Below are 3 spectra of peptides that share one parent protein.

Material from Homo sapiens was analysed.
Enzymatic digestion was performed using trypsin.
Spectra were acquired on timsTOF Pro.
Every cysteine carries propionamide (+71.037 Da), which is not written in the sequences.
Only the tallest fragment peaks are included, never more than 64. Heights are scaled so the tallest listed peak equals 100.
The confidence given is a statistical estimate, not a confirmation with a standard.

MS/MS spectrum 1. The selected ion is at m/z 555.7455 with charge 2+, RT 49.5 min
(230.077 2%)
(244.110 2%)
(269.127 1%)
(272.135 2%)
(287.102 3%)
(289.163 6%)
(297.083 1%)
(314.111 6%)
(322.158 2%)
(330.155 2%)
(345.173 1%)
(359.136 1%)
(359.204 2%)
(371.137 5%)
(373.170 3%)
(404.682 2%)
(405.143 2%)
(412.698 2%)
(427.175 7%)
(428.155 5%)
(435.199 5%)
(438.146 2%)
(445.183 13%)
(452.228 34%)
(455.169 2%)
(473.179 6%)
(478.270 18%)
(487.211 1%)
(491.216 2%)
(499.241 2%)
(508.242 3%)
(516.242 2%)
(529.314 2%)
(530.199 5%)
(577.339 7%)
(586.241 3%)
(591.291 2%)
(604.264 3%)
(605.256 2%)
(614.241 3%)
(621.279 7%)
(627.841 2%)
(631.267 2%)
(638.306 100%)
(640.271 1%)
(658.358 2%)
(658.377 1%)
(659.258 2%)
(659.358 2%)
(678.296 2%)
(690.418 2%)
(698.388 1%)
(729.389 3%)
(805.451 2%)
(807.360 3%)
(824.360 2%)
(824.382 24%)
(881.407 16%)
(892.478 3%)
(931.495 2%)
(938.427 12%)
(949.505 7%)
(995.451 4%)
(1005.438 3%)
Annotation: y(2) +NR = 289.163, y(3) +Y = 452.228, y(4) +W = 638.306, y(5) +W = 824.382, y(5)(2+) = 412.698, y(6) +G = 881.407, y(7) +G = 938.427, y(8) +G = 995.451, b(3) +DGG = 230.077, b(4) +G = 287.102, b(5) +W = 473.179, b(6) +W = 659.258, y(2)-17 = 272.135, y(3)-17 = 435.199, y(4)-17 = 621.279, y(5)-17 = 807.360, b(5)-18 = 455.169, a(5) = 445.183, a(6) = 631.267, GW internal = 244.110, WW-28 internal = 345.173, WW internal = 373.170, GGWW internal = 487.211
Candidate: DGGGWWYNR
Posterior probability: 0.99
Other possibilities: none found

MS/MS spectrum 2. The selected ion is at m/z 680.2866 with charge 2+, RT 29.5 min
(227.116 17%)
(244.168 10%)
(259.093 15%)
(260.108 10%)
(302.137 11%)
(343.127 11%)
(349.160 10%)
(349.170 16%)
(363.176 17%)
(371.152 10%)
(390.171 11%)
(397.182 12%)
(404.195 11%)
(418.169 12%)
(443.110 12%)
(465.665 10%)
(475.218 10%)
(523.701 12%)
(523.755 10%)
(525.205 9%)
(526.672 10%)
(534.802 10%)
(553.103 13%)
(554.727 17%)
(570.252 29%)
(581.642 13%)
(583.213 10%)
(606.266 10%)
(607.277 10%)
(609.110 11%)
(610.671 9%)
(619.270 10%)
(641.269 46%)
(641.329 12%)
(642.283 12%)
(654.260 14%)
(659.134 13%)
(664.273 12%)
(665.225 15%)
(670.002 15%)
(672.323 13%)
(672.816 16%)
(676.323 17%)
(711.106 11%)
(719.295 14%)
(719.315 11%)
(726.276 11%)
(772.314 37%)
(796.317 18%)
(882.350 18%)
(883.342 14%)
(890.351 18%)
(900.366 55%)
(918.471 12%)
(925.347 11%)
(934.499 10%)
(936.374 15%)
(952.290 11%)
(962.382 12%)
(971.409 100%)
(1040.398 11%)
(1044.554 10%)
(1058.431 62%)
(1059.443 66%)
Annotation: y(2) +CR = 349.170, y(4) +EY = 641.269, y(5) +M = 772.314, y(6) +Q = 900.366, y(7) +A = 971.409, y(8) +S = 1058.431, b(3) +SDV = 302.137, b(7) = 719.295, y(6)-18 = 882.350, y(6)-17 = 883.342, b(4)-18 = 371.152, b(6)-18 = 570.252, y(8) isotope = 1059.443
Candidate: SDVSAQMEYCR
Posterior probability: 0.99
Other possibilities: none found

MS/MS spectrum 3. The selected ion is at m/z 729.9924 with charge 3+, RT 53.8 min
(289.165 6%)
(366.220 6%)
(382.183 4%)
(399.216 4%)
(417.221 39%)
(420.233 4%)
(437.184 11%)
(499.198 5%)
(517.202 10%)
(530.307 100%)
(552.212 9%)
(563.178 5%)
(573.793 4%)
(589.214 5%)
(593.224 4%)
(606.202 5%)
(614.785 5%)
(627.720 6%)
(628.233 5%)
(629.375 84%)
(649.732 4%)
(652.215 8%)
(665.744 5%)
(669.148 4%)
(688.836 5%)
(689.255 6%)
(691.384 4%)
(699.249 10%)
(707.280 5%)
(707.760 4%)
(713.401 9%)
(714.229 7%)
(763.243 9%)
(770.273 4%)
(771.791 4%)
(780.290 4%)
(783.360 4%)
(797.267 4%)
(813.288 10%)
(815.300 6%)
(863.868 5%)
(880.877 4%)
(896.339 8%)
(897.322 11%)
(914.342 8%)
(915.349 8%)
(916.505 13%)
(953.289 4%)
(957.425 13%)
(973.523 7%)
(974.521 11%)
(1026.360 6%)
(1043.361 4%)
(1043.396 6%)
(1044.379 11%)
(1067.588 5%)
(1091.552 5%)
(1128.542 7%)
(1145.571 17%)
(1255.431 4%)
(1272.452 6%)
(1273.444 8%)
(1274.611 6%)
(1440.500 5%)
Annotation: y(2) +NR = 289.165, y(3) +Q = 417.221, y(4) +I = 530.307, y(5) +V = 629.375, y(7) +WT = 916.505, y(8) +G = 973.523, y(10) +N[+0.9840]G = 1145.571, y(11) +E = 1274.611, b(3) +VYC = 437.184, b(4) +D = 552.212, b(5) +M[+15.9949] = 699.249, b(6) +N = 813.288, b(7) +T = 914.342, b(8) +E = 1043.396, b(11) +N[+0.9840]GG = 1272.452, y(6)-17 = 713.401, y(10)-17 = 1128.542, b(7)-18 = 896.339, b(7)-17 = 897.322, b(8)-17 = 1026.360, b(11)-17 = 1255.431, b(12)-18 = 1440.500, b(7) isotope = 915.349
Candidate: VYCDM[+15.9949]NTEN[+0.9840]GGWTVIQNR
Posterior probability: 0.95
Other possibilities: none found

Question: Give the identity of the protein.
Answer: Fibrinogen beta chain (FGB, P02675).

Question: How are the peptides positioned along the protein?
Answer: SDVSAQMEYCR (214-224), VYCDMNTENGGWTVIQNR (268-285), DGGGWWYNR (428-436).

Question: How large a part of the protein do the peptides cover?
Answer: 38/491 residues (8%).